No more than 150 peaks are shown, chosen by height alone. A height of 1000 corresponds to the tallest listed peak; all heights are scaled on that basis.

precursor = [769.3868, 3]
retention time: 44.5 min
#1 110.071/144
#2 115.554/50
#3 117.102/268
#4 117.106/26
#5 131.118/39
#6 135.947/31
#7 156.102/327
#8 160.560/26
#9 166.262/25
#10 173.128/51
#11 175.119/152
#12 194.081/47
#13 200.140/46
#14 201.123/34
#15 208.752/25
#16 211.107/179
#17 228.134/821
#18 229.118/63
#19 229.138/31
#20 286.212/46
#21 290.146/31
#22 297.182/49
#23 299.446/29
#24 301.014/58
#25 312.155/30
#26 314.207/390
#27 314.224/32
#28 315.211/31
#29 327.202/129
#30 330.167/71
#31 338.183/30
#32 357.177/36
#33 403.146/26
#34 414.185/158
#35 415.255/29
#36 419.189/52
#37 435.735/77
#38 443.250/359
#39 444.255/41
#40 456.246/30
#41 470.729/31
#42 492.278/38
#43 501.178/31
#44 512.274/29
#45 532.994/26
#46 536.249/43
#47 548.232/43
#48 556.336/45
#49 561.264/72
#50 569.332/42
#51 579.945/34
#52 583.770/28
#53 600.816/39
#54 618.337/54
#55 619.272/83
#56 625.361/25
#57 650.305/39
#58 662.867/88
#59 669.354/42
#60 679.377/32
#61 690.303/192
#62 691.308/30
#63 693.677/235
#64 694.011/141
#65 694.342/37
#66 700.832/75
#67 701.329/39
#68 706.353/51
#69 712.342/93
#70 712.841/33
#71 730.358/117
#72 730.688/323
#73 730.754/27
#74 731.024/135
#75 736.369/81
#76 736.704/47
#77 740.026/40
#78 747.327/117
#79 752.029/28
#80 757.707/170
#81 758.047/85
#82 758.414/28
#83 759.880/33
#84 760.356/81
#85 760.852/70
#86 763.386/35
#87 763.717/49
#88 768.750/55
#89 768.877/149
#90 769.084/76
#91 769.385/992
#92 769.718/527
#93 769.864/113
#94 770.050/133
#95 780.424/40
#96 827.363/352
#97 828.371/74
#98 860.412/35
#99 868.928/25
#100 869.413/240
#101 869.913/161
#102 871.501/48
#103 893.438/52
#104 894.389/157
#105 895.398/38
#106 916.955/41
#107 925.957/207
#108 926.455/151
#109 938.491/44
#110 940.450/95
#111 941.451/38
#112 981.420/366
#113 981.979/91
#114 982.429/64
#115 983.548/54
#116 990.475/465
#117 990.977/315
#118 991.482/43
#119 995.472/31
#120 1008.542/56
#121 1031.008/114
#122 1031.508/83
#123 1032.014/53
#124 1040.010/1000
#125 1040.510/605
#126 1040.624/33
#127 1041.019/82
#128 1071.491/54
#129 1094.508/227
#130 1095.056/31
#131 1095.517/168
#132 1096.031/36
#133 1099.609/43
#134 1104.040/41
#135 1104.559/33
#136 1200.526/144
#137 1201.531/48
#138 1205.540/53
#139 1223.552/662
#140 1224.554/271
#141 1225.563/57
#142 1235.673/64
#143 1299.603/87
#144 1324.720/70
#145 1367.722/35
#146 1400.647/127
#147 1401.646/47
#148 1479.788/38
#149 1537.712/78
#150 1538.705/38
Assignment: VQVELK[Lactyl]HTVEMLHEEQER
Reliability: fairly high, 90%
PTMs: lactylation on K6 | Formula: C98H160N28O34S | Monoisotopic mass: 2305.1372 Da | Precursor error: +0.6 ppm | Explained intensity: 63% | Bonds covered: 15 of 17 | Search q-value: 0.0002 | Order not shown by the fragments: E15-E17
Peak annotations:
175.119 → y1
561.264 → y4
690.303 → y5
827.363 → y6
414.185 → y6++
940.450 → y7
470.729 → y7++
1071.491 → y8
536.249 → y8++
1200.526 → y9
1299.603 → y10
650.305 → y10++
1400.647 → y11
700.832 → y11++
1537.712 → y12
869.413 → y13++
925.957 → y14++
990.475 → y15++
1040.010 → y16++
693.677 → y16+++
1104.040 → y17++
228.134 → b2
327.202 → b3
456.246 → b4
569.332 → b5
1235.673 → b10
618.337 → b10++
1479.788 → b12
760.356 → y12-H2O++
860.412 → y13-H2O++
916.955 → y14-H2O++
981.979 → y15-NH3++
1031.008 → y16-H2O++
211.107 → b2-NH3
200.140 → a2
763.386 → parent-H2O+++
769.385 → parent+++
173.128 → internal-TV-CO
201.123 → internal-TV
229.118 → internal-VE
286.212 → internal-LK[Lactyl]-CO
312.155 → internal-TVE-H2O
314.207 → internal-LK[Lactyl]
330.167 → internal-TVE
338.183 → internal-K[Lactyl]H
357.177 → internal-QVE
443.250 → internal-ELK[Lactyl]
110.071 → imm(H)
229.138 → b2 iso1
315.211 → internal-LK[Lactyl] iso1
444.255 → internal-ELK[Lactyl] iso1
691.308 → y5 iso1
694.011 → y16+++ iso1
694.342 → y16+++ iso2
701.329 → y11++ iso1
760.852 → y12-H2O++ iso1
763.717 → parent-H2O+++ iso1
769.718 → parent+++ iso1
770.050 → parent+++ iso2
828.371 → y6 iso1
869.913 → y13++ iso1
926.455 → y14++ iso1
941.451 → y7 iso1
990.977 → y15++ iso1
991.482 → y15++ iso2
1031.508 → y16-H2O++ iso1
1032.014 → y16-H2O++ iso2
1040.510 → y16++ iso1
1041.019 → y16++ iso2
1201.531 → y9 iso1
1401.646 → y11 iso1
1538.705 → y12 iso1

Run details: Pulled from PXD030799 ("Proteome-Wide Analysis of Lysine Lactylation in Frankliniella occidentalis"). Sample species: Frankliniella sp. BIOUG14947-G11. The sample: material: whole insect; extract: anti-lactyllysine immunoaffinity enrichment. The protease here was trypsin. Precursors were fragmented using HCD; instrument: Q Exactive HF.